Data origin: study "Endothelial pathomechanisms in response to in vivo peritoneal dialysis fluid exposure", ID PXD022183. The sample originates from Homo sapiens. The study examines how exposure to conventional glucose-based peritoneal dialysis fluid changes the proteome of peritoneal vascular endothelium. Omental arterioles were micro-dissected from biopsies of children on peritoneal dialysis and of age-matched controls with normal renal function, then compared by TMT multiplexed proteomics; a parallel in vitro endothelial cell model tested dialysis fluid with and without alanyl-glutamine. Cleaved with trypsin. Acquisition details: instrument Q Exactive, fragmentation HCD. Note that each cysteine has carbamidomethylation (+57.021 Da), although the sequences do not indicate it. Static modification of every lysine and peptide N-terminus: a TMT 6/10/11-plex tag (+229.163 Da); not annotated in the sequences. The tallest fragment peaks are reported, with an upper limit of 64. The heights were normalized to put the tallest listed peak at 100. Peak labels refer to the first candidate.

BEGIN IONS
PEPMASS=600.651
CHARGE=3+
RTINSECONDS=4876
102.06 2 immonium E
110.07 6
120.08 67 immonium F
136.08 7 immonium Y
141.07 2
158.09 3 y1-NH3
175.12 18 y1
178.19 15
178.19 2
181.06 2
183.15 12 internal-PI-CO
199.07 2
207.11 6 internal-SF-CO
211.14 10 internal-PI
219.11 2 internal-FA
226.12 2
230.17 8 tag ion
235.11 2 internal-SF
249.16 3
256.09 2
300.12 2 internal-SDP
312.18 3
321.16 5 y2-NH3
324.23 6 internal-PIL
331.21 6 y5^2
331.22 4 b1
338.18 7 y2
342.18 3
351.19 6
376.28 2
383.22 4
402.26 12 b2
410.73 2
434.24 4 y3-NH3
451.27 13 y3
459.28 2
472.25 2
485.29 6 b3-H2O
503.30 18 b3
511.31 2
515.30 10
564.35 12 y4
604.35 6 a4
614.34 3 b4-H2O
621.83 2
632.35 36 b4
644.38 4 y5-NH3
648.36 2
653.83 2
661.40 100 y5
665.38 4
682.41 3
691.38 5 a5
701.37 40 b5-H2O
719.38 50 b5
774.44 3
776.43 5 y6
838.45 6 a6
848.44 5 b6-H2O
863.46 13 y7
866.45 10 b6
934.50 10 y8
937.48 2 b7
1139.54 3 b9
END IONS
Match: TATESFASDPILYR
Confidence in the match: near certain
Alternatives: n/a
Elemental formula: C78[13C]4H127N18[15N]O26
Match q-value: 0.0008
From protein: Pyruvate kinase PKM (PKM, P14618)
Residues: 93-106
Protein's organism: Homo sapiens